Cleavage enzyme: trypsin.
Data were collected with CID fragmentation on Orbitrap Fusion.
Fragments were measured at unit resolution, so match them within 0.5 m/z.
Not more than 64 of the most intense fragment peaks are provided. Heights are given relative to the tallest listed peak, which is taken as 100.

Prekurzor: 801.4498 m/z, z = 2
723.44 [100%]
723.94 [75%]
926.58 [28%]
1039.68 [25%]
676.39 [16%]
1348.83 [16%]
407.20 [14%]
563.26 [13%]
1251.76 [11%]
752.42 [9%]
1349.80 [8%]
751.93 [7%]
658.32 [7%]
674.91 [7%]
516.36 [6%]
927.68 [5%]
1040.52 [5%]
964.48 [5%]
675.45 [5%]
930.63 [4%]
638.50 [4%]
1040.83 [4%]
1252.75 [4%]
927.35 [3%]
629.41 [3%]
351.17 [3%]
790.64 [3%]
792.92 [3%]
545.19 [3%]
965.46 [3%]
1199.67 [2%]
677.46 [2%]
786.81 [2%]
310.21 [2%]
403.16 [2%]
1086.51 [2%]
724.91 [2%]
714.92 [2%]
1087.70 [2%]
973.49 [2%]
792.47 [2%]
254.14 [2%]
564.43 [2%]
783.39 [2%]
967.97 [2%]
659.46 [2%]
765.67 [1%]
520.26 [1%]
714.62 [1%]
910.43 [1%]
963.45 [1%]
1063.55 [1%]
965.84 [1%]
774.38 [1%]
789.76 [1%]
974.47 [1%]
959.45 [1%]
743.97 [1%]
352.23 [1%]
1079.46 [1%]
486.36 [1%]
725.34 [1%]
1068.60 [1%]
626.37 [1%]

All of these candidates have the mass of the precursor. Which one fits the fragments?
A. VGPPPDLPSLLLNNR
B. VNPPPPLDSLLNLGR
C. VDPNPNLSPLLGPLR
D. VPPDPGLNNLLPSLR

A (VGPPPDLPSLLLNNR). The number of matched b and y ions is 19 for A, 2 for B, 4 for C and 8 for D.

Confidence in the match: high, 99%
Fragment annotation: 351.17 -> b4, 352.23 -> b4 isotope, 403.16 -> y3, 516.36 -> y4, 545.19 -> b6-H2O, 563.26 -> b6, 564.43 -> b6 isotope, 629.41 -> y5, 658.32 -> b7-H2O, 659.46 -> b7-H2O isotope, 674.91 -> y12 2+, 676.39 -> b7, 677.46 -> b7 isotope, 723.44 -> y13 2+, 751.93 -> y14 2+, 926.58 -> y8, 1039.68 -> y9, 1040.52 -> y9 isotope, 1086.51 -> b11, 1087.70 -> b11 isotope, 1199.67 -> b12, 1251.76 -> y11, 1252.75 -> y11 isotope, 1348.83 -> y12, 1349.80 -> y12 isotope